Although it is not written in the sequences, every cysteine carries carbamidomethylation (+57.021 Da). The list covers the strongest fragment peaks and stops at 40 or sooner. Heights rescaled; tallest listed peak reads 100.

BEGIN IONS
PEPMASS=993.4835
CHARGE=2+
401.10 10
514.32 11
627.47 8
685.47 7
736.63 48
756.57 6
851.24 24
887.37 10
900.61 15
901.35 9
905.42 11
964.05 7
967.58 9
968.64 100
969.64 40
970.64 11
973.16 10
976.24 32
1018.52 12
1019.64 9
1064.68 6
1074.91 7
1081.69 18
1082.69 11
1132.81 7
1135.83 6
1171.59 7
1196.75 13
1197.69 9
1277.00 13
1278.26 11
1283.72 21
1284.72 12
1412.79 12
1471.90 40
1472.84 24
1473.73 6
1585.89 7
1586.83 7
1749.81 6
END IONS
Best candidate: SVVCQESDLPDELLYGR[Label:13C(6)], very high
Explained intensity: 60%; Species: Homo sapiens; Observed mass: 1984.952 Da; Residues the ladder does not order: S1-V2, C4-Q5, P10-D11, Y15-R17
Matched peaks: 968.64: y8, 969.64: y8 iso1, 851.24: y14++, 1283.72: y11, 1081.69: y9, 900.61: y15++, 1196.75: y10, 1018.52: b9, 1284.72: y11 iso1, 1412.79: y12, 905.42: b8, 1082.69: y9 iso1, 514.32: y4, 401.10: y3, 887.37: b8-H2O, 1197.69: y10 iso1, 1019.64: b9 iso1, 627.47: y5, 1585.89: b14, 685.47: b6-H2O, 1586.83: b14 iso1, 1064.68: y9-NH3, 756.57: y6

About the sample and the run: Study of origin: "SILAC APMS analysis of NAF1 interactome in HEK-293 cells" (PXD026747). Species: Homo sapiens. Sample details: strain: Flp-In T-REx 293; material: cells; time: 3 h induction. Enzyme used for proteolysis: trypsin. The measurements were made on LTQ Orbitrap Elite. Expect fragment mass errors of up to 0.5 m/z.